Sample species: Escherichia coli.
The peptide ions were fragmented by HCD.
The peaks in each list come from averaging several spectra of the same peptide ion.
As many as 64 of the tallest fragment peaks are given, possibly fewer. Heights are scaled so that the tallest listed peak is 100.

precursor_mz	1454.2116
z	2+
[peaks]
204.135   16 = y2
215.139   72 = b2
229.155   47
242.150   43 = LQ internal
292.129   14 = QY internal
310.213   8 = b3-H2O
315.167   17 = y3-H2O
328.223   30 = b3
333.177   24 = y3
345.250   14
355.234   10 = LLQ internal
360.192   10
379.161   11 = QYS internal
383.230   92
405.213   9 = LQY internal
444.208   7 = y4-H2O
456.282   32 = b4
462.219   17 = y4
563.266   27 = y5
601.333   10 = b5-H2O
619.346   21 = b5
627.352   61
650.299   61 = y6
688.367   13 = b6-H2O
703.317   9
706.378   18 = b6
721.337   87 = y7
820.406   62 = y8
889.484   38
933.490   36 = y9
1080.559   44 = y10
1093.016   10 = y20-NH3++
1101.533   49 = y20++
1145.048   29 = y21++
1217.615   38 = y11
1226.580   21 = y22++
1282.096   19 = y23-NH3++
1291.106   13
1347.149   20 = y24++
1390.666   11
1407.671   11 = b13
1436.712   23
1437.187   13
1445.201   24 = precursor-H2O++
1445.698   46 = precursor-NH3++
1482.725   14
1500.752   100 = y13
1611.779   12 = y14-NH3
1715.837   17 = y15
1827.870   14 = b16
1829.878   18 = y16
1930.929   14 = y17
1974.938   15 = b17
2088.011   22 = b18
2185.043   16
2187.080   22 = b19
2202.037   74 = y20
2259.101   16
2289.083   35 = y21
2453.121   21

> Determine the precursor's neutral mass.
Neutral mass: 2906.409 Da; formula: (m/z − 1.00728) × 2.

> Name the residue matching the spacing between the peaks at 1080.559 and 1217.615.
Observed difference: 137.056. Matching residue: histidine (H). Residue mass: 137.059.

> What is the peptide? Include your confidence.
1. TLLQYSPSSTNSQPWHFIVASTEEGK: 99%

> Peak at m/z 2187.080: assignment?
The annotation at m/z 2187.080 is b19, which stands for the first 19 residues (TLLQYSPSSTNSQPWHFIV), charge 1+.

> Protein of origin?
Oxygen-insensitive NAD(P)H nitroreductase (nfsB, P38489), residues 32 to 57.